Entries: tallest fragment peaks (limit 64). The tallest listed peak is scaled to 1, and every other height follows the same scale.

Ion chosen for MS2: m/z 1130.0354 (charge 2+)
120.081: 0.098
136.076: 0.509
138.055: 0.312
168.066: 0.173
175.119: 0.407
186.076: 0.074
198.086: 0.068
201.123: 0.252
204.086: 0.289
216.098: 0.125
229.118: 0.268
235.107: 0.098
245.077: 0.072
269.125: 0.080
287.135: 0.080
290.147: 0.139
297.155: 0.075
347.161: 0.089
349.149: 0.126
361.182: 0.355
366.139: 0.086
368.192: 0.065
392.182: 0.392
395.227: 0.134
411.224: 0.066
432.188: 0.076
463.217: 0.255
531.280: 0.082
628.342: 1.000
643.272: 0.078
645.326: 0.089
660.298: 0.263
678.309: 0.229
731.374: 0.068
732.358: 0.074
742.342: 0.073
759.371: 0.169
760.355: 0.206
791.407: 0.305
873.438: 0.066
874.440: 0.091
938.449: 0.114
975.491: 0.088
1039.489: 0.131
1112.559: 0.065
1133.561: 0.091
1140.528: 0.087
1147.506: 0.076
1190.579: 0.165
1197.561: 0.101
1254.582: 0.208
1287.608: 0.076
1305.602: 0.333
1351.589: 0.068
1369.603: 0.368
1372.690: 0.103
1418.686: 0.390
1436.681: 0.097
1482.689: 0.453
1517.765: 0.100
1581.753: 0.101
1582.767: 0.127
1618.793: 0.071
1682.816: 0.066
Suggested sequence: DLYANTVLS(+27.99)GGTTM(+15.99)YPGIADR (45%); alternatively DLYANTVLS(+27.99)GGTTM(+15.99)YPGLADR (45%)
Leucine and isoleucine cannot be told apart here.
Ion assignments (best match): 175.12 [y1 +R], 290.15 [y2 +D], 361.18 [y3 +A], 531.28 [y5 +GI], 628.34 [y6 +P], 791.41 [y7 +Y], 938.45 [y8 +M(+15.99)], 1039.49 [y9 +T], 1140.53 [y10 +T], 1197.56 [y11 +G], 1254.58 [y12 +G], 1369.60 [y13 +S(+27.99)], 1482.69 [y14 +L], 1581.75 [y15 +V], 1682.82 [y16 +T], 229.12 [b2 +DL], 392.18 [b3 +Y], 463.22 [b4 +A], 678.31 [b6 +NT], 874.44 [y8-64], 975.49 [y9-64], 1133.56 [y11-64], 1190.58 [y12-64], 1305.60 [y13-64], 1351.59 [y13-18], 1418.69 [y14-64], 1517.77 [y15-64], 660.30 [b6-18], 759.37 [b7-18], 760.36 [b7-17], 873.44 [b8-17], 201.12 [a2], 198.09 [internal NT-18], 216.10 [internal NT], 235.11 [internal YA], 269.13 [internal ANT-18], 287.14 [internal ANT], 349.15 [internal YAN], 136.08 [immonium Y], 1582.77 [y15 iso1]

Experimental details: organism=Mus musculus. Protease for the digest: trypsin.